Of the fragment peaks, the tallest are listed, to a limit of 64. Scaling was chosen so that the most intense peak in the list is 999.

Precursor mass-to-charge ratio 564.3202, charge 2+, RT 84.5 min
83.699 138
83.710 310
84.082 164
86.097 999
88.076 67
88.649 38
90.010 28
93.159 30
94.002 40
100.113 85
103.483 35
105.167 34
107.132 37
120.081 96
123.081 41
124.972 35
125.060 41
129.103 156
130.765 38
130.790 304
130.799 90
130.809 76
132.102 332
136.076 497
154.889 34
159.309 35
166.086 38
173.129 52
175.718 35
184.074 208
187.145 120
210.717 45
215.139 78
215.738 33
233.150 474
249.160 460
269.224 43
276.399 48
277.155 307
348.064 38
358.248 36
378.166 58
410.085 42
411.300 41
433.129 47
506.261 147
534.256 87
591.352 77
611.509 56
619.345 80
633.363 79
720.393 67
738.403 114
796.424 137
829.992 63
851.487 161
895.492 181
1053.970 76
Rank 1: IYIKDYVTL
Match confidence: firm
Modifications: none
Mass error: -1.4 ppm
Intensity explained: 58%
Neutral mass: 1126.626 Da
Assigned peaks:
86.097  immonium L/I
136.076  immonium Y
233.150  y2
249.160  a2
132.102  y1
277.155  b2
895.492  b7
84.082  immonium K-NH3
851.487  y7
506.261  internal KDYV
796.424  b6
738.403  y6
633.363  b5
215.139  y2-H2O
720.393  y6-H2O
378.166  internal DYV

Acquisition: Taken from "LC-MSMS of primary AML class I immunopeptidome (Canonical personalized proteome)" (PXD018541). Taxonomy: Homo sapiens. Sample conditions: material: leukemic blasts; clinical group: acute myeloid leukemia; extract: MHC class I peptides. There was no protease digestion in this experiment. The experiment used Q Exactive HF as its mass spectrometer.